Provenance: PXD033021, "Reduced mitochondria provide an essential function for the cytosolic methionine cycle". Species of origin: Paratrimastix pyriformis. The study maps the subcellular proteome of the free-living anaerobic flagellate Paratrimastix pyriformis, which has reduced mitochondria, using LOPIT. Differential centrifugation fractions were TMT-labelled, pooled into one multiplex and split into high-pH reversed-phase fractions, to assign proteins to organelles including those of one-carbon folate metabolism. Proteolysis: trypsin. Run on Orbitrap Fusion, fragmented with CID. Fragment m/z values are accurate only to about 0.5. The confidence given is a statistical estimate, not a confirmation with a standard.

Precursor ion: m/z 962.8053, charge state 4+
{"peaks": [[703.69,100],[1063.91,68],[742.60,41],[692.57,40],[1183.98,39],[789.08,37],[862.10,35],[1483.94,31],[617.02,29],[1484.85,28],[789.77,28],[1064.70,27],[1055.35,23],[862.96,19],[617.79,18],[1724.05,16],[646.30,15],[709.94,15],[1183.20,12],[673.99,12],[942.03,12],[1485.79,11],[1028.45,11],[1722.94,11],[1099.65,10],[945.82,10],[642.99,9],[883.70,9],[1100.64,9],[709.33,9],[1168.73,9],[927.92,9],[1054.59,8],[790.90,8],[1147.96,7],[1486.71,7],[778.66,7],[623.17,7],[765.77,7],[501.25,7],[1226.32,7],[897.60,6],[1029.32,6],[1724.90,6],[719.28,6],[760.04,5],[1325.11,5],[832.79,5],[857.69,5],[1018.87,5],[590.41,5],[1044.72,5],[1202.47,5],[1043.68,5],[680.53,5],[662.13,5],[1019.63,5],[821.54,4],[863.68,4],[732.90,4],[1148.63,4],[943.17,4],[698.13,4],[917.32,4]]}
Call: (+229.16)-K(+229.16)LTTVPSVVPIATTSTAPAAPGETPLGIC(+57.02)LVATR (high)
Monoisotopic mass: 3847.1898 Da
Mass error: +0.6 ppm
Backbone bonds with an ion: 10 of 33
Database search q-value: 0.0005
From protein: Ankyrin repeat protein (PAPYR_10338, A0ABQ8U654)
Protein positions: 1253-1286
Residues whose order the peaks leave open: K1-V8, P10-T13, T14-T16, P18-A19, P21-E23, P25-I28, C29-R34
Marked peaks: 719.28 (y6+) | 1099.65 (y10+) | 1483.94 (y14+) | 742.60 (y14++) | 1722.94 (y17+) | 862.10 (y17++) | 897.60 (y18++) | 642.99 (b8++) | 692.57 (b9++) | 883.70 (b13++) | 1028.45 (b16++) | 1063.91 (b17++) | 1147.96 (b19++) | 1183.20 (b20++) | 1325.11 (b23++) | 1168.73 (b7-NH3+) | 1054.59 (b17-H2O++) | 1100.64 (y10+ isotope) | 1484.85 (y14+ isotope)